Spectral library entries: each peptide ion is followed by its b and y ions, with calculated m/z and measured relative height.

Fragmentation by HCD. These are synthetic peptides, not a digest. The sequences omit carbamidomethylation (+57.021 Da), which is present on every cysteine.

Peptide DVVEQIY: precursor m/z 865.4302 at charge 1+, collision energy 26
182.081,12% [y1];
215.103,38% [b2];
295.165,12% [y2];
314.171,72% [b3];
423.224,16% [y3];
443.214,62% [b4];
552.266,9% [y4];
571.272,100% [b5];
651.335,4% [y5];
684.356,75% [b6]

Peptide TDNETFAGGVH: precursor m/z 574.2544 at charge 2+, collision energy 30
156.077,61% [y1];
217.082,62% [b2];
255.145,8% [y2];
312.167,8% [y3];
331.125,21% [b3];
369.188,52% [y4];
440.225,66% [y5];
460.167,18% [b4];
587.294,86% [y6];
688.341,100% [y7];
817.384,26% [y8];
931.427,39% [y9]

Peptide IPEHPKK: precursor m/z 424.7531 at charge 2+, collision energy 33
147.113,23% [y1];
211.144,5% [b2];
255.163,3% [y4^2+];
275.208,9% [y2];
319.685,3% [y5^2+];
340.187,2% [b3];
368.211,100% [y6^2+];
372.261,61% [y3];
477.246,5% [b4];
509.319,24% [y4];
638.362,19% [y5];
702.393,3% [b6];
735.415,94% [y6]

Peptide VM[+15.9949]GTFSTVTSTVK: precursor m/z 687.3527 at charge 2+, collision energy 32
147.113,10% [y1];
246.181,6% [y2];
247.111,30% [b2];
304.133,11% [b3];
347.229,7% [y3];
405.180,8% [b4];
434.261,14% [y4];
535.309,27% [y5];
552.249,1% [b5];
634.377,11% [y6];
637.818,4% [y12^2+];
735.425,18% [y7];
822.457,45% [y8];
969.525,48% [y9];
1070.573,14% [y10];
1127.594,100% [y11];
1274.630,4% [y12]

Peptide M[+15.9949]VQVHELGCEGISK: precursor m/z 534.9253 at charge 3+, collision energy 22
234.145,14% [y2];
247.111,21% [b2];
370.673,21% [b6^2+];
375.170,7% [b3];
404.250,14% [y4];
427.215,14% [b7^2+];
533.293,14% [y5];
535.742,7% [b9^2+];
565.269,21% [y10^2+];
614.803,36% [y11^2+];
678.832,100% [y12^2+];
693.324,14% [y6];
728.367,21% [y13^2+];
750.345,50% [y7];
863.429,14% [y8]

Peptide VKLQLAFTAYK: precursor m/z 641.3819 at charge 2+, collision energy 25
147.113,13% [y1];
228.171,53% [b2];
310.176,12% [y2];
341.255,17% [b3];
381.213,7% [y3];
469.313,6% [b4];
482.261,9% [y4];
527.800,3% [y9^2+];
582.397,8% [b5];
591.848,57% [y10^2+];
629.329,14% [y5];
653.434,5% [b6];
700.366,29% [y6];
800.503,3% [b7];
813.451,30% [y7];
901.551,3% [b8];
941.509,40% [y8];
972.588,8% [b9];
1054.593,100% [y9];
1135.651,7% [b10];
1182.688,1% [y10]

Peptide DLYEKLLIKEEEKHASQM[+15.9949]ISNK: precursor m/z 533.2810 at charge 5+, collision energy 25
147.113,11% [y1];
229.118,43% [b2];
261.156,9% [y2];
304.657,17% [y5^2+];
348.188,100% [y3];
368.687,5% [y6^2+];
430.215,4% [y11^3+];
461.272,59% [y4];
590.321,7% [b14^3+];
596.637,16% [y15^3+];
608.307,24% [y5];
634.331,32% [y16^3+];
643.011,16% [b16^3+];
672.026,8% [y17^3+];
685.697,50% [b17^3+];
734.709,51% [b18^3+];
762.403,9% [b6]

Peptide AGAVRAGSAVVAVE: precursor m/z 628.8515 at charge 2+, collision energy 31
148.060,27% [y1];
200.103,2% [b3];
247.129,48% [y2];
299.171,2% [b4];
318.166,7% [y3];
371.204,14% [b9^2+];
417.234,4% [y4];
420.738,77% [b10^2+];
455.272,3% [b5];
470.272,68% [b11^2+];
505.791,20% [b12^2+];
526.310,2% [b6];
583.331,2% [b7];
670.363,3% [b8];
741.400,28% [b9];
840.469,100% [b10];
939.537,53% [b11];
958.532,1% [y10];
1010.574,94% [b12];
1109.643,5% [b13]